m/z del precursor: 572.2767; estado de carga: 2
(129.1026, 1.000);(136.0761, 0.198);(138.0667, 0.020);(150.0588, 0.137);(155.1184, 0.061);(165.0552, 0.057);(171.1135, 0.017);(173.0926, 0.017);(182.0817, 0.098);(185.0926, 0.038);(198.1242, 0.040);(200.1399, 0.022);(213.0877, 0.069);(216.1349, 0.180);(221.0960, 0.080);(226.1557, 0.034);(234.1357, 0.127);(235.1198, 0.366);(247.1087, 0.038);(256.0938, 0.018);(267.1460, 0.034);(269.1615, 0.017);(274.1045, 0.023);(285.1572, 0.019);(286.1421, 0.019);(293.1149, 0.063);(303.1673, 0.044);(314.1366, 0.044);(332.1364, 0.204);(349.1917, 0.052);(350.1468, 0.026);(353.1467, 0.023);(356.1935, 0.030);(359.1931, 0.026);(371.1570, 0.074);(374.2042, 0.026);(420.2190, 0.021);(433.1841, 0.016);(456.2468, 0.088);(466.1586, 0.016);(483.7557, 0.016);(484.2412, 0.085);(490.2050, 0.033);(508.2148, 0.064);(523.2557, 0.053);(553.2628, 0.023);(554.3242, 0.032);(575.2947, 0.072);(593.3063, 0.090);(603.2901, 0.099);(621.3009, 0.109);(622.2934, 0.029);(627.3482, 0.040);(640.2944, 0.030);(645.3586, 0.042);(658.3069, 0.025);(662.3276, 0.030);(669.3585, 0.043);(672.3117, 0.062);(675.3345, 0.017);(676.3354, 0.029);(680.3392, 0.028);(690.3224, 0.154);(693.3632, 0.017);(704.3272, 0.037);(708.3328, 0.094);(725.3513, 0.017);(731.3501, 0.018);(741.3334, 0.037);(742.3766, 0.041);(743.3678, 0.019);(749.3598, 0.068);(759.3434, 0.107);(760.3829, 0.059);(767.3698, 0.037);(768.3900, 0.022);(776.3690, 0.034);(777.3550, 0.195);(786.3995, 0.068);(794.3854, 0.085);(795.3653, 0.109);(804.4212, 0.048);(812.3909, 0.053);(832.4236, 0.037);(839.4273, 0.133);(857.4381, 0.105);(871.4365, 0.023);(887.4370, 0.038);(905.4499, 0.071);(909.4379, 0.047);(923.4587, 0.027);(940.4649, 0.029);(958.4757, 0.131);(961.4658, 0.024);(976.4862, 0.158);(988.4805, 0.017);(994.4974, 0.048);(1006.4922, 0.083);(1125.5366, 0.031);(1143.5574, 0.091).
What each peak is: 235.1198 b2 | 332.1364 b3-18 | 777.3550 b8-18 | 976.4862 b10-18 | 690.3224 b7-18 | 150.0588 y1 | 795.3653 b8 | 621.3009 b6 | 603.2901 b6-18 | 708.3328 b7 | 593.3063 a6 | 484.2412 int PDTGI | 1006.4922 y10 | 221.0960 y2 | 371.1570 int PDTG | 905.4499 b9-18 | 508.2148 b5 | 523.2557 y5 | 349.1917 y3 | 994.4974 b10 | 909.4379 y9 | 303.1673 int SSK | 314.1366 int PDT | 767.3698 a8 | 490.2050 b5-18 | 676.3354 y7-17 | 680.3392 a7 | 923.4587 b9 | 350.1468 b3 | 374.2042 int SSKA | 359.1931 int TGIS | 274.1045 int DTG | 285.1572 int SSK-18 | 256.0938 int DTG-18 | 988.4805 y10-18 | 693.3632 y7 | 433.1841 b4-18
Candidate: HPDTGISSKAM
Reliability: firm
Modifications: none
Chemical formula: C47H78N14O17S
Precursor error: -0.1 ppm
Cleavages seen: 10 of 10
Neutral mass: 1142.539 Da

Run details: The origin of the sample is Homo sapiens. Sample details: material: lung tumor tissue; clinical group: non-small cell lung carcinoma; extract: MHC class I immunoprecipitation (W6/32), eluted peptides. The peptides went into the measurement without being digested by a protease. Recorded on orbitrap.